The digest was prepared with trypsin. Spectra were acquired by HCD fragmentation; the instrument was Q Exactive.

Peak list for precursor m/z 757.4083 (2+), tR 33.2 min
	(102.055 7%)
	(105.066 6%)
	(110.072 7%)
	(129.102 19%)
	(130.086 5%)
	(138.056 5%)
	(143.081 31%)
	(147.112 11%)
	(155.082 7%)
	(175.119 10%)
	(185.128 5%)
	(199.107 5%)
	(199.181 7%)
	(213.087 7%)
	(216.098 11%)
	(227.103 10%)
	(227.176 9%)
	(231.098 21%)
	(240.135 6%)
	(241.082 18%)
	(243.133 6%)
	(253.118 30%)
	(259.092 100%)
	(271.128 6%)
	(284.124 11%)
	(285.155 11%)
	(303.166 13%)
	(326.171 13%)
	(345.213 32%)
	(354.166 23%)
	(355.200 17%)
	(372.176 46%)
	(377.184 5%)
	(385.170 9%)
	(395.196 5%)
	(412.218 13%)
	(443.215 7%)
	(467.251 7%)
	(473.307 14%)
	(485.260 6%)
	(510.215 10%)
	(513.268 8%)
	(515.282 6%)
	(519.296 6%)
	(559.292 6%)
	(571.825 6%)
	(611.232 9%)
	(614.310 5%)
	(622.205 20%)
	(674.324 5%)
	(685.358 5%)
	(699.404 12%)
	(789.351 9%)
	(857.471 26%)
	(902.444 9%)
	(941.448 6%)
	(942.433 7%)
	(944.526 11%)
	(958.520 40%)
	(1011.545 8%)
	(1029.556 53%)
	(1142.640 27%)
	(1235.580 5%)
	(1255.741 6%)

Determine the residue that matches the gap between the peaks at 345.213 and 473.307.
The residue matching the gap of 128.094 is lysine (K), residue mass 128.095.

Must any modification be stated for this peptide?
No reportable modification.

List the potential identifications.
EEILATTGPEKPTK (high)

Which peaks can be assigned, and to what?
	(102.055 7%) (a1)
	(105.066 6%) (unknown)
	(110.072 7%) (unknown)
	(129.102 19%) (y1-18)
	(130.086 5%) (y1-17)
	(138.056 5%) (unknown)
	(143.081 31%) (unknown)
	(147.112 11%) (y1)
	(155.082 7%) (int(GP))
	(175.119 10%) (unknown)
	(185.128 5%) (int(LA))
	(199.107 5%) (int(PT))
	(199.181 7%) (int(IL-28))
	(213.087 7%) (unknown)
	(216.098 11%) (unknown)
	(227.103 10%) (int(PE))
	(227.176 9%) (int(IL))
	(231.098 21%) (a2)
	(240.135 6%) (unknown)
	(241.082 18%) (b2-18)
	(243.133 6%) (int(EI))
	(253.118 30%) (unknown)
	(259.092 100%) (b2)
	(271.128 6%) (unknown)
	(284.124 11%) (int(GPE))
	(285.155 11%) (unknown)
	(303.166 13%) (unknown)
	(326.171 13%) (unknown)
	(345.213 32%) (y3)
	(354.166 23%) (b3-18)
	(355.200 17%) (int(PEK))
	(372.176 46%) (b3)
	(377.184 5%) (unknown)
	(385.170 9%) (int(TGPE))
	(395.196 5%) (unknown)
	(412.218 13%) (int(GPEK))
	(443.215 7%) (unknown)
	(467.251 7%) (b4-18)
	(473.307 14%) (y4)
	(485.260 6%) (b4)
	(510.215 10%) (unknown)
	(513.268 8%) (unknown)
	(515.282 6%) (y10^2+)
	(519.296 6%) (unknown)
	(559.292 6%) (unknown)
	(571.825 6%) (y11^2+)
	(611.232 9%) (unknown)
	(614.310 5%) (unknown)
	(622.205 20%) (unknown)
	(674.324 5%) (unknown)
	(685.358 5%) (unknown)
	(699.404 12%) (y6)
	(789.351 9%) (unknown)
	(857.471 26%) (y8)
	(902.444 9%) (unknown)
	(941.448 6%) (unknown)
	(942.433 7%) (unknown)
	(944.526 11%) (unknown)
	(958.520 40%) (y9)
	(1011.545 8%) (y10-18)
	(1029.556 53%) (y10)
	(1142.640 27%) (y11)
	(1235.580 5%) (unknown)
	(1255.741 6%) (unknown)